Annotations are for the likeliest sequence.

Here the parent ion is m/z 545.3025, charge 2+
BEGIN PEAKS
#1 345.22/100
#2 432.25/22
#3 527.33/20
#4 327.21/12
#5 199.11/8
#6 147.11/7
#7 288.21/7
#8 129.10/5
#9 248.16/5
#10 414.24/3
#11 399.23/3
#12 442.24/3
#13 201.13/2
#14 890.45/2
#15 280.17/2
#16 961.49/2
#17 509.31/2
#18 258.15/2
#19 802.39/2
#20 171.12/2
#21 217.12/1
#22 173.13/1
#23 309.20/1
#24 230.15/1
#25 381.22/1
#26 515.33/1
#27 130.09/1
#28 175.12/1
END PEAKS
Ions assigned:
175.12  y1
288.21  y2
280.17  y5++
890.45  y8
961.49  y9
802.39  b8
Assignment: KAAEMGVDIR
Confidence: 0.90
Formula: C45H80N14O15S
Monoisotopic mass: 1088.5648 Da
Share of listed intensity explained: 7%
Bonds covered: 5 of 9
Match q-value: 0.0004
Order taken from the database: A3-M5, G6-D8

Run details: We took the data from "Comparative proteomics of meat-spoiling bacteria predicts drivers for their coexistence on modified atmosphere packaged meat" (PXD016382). Conditions of this sample: material: bacterial cells; medium: meat simulation medium; time: exponential growth phase. Digested with trypsin. Spectra were recorded on Q Exactive HF-X using HCD fragmentation.